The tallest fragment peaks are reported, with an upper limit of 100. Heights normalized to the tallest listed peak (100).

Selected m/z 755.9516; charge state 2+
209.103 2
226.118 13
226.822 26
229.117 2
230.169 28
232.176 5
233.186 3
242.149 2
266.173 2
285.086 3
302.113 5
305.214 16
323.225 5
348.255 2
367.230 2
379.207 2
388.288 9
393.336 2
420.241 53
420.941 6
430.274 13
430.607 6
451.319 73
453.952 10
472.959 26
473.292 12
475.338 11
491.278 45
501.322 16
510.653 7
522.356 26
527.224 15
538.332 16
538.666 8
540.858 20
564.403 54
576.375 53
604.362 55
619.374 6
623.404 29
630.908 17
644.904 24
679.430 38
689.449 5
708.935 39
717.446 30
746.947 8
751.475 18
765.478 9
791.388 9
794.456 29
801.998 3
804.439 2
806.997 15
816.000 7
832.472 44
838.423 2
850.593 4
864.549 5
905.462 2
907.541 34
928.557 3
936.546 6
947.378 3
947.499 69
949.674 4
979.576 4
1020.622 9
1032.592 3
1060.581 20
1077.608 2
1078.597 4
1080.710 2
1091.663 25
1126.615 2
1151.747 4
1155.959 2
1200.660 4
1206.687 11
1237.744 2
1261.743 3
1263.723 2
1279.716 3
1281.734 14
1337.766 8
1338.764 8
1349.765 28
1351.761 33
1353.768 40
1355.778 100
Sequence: (+304.21)-DAIIDDLK(+304.21) - very high, 99%
Modifications: a TMTpro tag on the N-terminus and a TMTpro tag on K8; Error: -0.9 ppm; Explained intensity: 42%; Cleavages seen: 7 of 7; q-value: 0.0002; Observed mass: 1509.889 Da; Order not fixed by the main ion series: none
Peak assignments: 229.117 is ID internal, 305.214 is tag ion, 420.241 is b1, 451.319 is y1, 491.278 is b2, 564.403 is y2, 604.362 is b3, 679.430 is y3, 689.449 is a4, 717.446 is b4, 746.947 is precursor-H2O++, 794.456 is y4, 832.472 is b5, 907.541 is y5, 947.499 is b6, 1020.622 is y6, 1032.592 is a7, 1060.581 is b7, 1091.663 is y7

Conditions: Protease for the digest: trypsin. The instrument used was Orbitrap Fusion Lumos.